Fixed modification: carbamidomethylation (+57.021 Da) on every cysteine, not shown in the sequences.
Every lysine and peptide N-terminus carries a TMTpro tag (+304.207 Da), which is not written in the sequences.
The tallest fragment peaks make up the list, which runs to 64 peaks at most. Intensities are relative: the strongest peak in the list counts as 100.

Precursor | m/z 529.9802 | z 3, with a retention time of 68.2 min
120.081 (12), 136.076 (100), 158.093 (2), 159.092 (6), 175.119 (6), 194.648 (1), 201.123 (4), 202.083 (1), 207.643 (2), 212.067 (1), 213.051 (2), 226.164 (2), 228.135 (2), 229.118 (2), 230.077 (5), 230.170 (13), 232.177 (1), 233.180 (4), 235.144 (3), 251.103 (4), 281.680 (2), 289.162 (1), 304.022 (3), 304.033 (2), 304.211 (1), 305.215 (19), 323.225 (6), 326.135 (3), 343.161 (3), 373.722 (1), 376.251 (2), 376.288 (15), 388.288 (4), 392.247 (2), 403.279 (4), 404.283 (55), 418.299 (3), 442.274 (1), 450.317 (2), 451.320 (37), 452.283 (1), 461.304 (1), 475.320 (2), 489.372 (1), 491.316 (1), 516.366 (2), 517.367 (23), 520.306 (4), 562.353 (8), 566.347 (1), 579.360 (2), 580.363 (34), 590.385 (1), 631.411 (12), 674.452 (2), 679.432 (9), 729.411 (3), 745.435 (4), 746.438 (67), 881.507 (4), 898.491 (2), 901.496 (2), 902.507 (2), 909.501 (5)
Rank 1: VINDYVEK (high, 99%)
Mods: only the fixed ones
Molecular formula: C60[13C]14H120N12[15N]4O21
Calculated monoisotopic mass: 1586.9165 Da
Mass error: +1.4 ppm
Matched intensity: 78%
Bond coverage: 7 of 7
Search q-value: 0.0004
Annotation: y1 at 451.32, y1²⁺ at 226.16, y2 at 580.36, y3 at 679.43, b1 at 404.28, b2 at 517.37, b3 at 631.41, b4 at 746.44, b5 at 909.50, y2-H2O at 562.35, y2-H2O²⁺ at 281.68, b4-NH3 at 729.41, a1 at 376.29, a2 at 489.37, a5 at 881.51, internal VE-CO at 201.12, internal ND-CO at 202.08, internal IN at 228.14, internal VE at 229.12, internal ND at 230.08, internal IND at 343.16, immonium Y at 136.08, intact tag at 305.22

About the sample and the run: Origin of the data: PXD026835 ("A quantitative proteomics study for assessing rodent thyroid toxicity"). Species of origin: Rattus norvegicus. Sample details: strain: Wistar (RjHan:WI), male; material: liver; fraction: 1. Proteins were digested with trypsin. Fragmentation was carried out by HCD, with Q Exactive HF as the instrument.